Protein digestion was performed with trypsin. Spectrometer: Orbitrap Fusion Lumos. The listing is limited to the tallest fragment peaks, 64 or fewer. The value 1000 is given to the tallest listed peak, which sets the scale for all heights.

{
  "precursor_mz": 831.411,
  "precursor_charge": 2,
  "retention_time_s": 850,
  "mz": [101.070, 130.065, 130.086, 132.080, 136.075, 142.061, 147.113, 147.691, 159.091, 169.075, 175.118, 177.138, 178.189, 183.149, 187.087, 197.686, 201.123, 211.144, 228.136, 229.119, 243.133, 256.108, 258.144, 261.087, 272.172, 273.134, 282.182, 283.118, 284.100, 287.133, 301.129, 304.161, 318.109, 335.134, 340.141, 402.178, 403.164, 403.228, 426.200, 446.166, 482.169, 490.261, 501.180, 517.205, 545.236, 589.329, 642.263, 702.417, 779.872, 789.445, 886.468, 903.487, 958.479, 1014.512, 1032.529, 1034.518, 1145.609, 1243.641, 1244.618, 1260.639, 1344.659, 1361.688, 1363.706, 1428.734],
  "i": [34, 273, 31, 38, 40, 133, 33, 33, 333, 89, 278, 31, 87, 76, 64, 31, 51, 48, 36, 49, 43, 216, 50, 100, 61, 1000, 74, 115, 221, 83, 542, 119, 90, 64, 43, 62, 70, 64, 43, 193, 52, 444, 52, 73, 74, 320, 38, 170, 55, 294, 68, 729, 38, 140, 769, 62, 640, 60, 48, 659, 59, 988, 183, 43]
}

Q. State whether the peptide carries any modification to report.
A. The answer is no.

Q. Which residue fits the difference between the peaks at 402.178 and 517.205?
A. The separation is 115.027, consistent with aspartate (D) at residue mass 115.027.

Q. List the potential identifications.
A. NWTDLENSIVSVER (prob. 0.99)

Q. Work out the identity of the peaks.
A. 159.091: imm W; 175.118: y1; 201.123: internal SI; 229.119: internal DL; 243.133: internal LE; 273.134: a2; 283.118: b2-H2O; 284.100: b2-NH3; 287.133: y2-NH3; 301.129: b2; 304.161: y2; 402.178: b3; 403.228: y3; 490.261: y4; 517.205: b4; 589.329: y5; 702.417: y6; 789.445: y7; 886.468: y8-NH3; 903.487: y8; 1014.512: y9-H2O; 1032.529: y9; 1145.609: y10; 1260.639: y11; 1344.659: y12-NH3; 1361.688: y12

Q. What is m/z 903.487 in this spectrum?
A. For m/z 903.487, the assignment is y8: the last 8 residues (NSIVSVER), charge 1+.

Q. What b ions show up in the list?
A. b2, b3 and b4.